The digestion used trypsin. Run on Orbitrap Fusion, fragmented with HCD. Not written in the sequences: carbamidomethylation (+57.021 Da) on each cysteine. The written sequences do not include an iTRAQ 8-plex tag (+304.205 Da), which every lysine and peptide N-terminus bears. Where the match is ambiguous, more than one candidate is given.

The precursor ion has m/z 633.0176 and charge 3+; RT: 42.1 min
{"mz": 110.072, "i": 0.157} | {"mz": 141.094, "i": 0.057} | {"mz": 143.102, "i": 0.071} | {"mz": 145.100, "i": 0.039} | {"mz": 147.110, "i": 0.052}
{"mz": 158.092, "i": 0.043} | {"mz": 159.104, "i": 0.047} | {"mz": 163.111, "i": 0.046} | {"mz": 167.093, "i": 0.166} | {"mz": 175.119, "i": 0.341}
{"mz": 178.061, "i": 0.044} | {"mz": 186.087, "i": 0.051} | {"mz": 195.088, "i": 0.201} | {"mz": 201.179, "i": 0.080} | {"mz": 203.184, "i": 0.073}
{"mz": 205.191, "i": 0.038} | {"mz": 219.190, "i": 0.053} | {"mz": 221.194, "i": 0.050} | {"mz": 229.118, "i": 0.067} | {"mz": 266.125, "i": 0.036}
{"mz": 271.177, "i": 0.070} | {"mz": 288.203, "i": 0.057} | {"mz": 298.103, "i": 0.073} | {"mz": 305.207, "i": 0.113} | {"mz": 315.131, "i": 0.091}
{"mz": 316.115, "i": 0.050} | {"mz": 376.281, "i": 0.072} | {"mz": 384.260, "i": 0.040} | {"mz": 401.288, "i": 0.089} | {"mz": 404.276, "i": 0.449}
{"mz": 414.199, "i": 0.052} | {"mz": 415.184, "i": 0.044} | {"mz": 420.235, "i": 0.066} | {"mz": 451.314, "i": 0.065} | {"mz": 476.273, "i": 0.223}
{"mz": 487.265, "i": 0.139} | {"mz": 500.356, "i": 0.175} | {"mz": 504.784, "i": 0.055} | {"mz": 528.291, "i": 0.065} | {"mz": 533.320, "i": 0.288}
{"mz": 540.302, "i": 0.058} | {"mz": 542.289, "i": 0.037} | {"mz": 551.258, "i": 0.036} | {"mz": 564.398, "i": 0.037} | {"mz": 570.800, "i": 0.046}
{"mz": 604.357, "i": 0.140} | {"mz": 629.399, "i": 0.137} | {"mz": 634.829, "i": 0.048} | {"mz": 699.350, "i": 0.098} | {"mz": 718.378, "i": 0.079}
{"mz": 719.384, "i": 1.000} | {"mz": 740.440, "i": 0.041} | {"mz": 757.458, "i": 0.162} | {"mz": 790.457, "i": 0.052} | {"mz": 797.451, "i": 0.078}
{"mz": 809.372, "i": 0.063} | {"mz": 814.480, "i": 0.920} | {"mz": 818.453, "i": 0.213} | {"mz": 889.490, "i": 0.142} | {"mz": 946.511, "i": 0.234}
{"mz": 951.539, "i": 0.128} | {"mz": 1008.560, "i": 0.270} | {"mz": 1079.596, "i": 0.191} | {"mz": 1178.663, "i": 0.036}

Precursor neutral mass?
1896.031 Da [(m/z − 1.00728) × 3].

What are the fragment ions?
175.119 [y_1+ +R]; 288.203 [y_2+ +I]; 401.288 [y_3+ +L]; 500.356 [y_4+ +V]; 629.399 [y_5+ +E]; 757.458 [y_6+ +Q]; 814.480 [y_7+ +G]; 951.539 [y_8+ +H]; 476.273 [y_8++]; 1008.560 [y_9+ +G]; 504.784 [y_9++]; 1079.596 [y_10+ +A]; 540.302 [y_10++]; 1178.663 [y_11+ +V]; 404.276 [b_1+ +V]; 533.320 [b_2+ +E]; 604.357 [b_3+ +A]; 719.384 [b_4+ +D]; 818.453 [b_5+ +V]; 889.490 [b_6+ +A]; 946.511 [b_7+ +G]; 542.289 [b_8++ +H]; 570.800 [b_9++ +G]; 634.829 [b_10++ +Q]; 699.350 [b_11++ +E]; 158.092 [y_1-NH3+]; 271.177 [y_2-NH3+]; 384.260 [y_3-NH3+]; 797.451 [y_7-NH3+]; 376.281 [a_1+]; 790.457 [a_5+]; 167.093 [internal-GH-CO]; 186.087 [internal-GQ]; 195.088 [internal-GH]; 229.118 [internal-EV]; 266.125 [internal-AGH]; 298.103 [internal-EAD-H2O]; 315.131 [internal-GQE]; 316.115 [internal-EAD]; 414.199 [internal-GQEV]; 415.184 [internal-EADV]; 110.072 [imm. H]

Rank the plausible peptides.
VEADVAGHGQEVLIR - very high, 99%

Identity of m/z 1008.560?
The signal at m/z 1008.560 corresponds to y_9+, namely the last 9 residues (GHGQEVLIR), charge 1+.

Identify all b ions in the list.
b1, b2, b3, b4, b5, b6, b7, b8, b9, b10 and b11.

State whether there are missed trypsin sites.
The peptide contains none.

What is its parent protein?
Myoglobin (MB, P02189), residues 18 to 32; number of other genes with the same peptide: 4.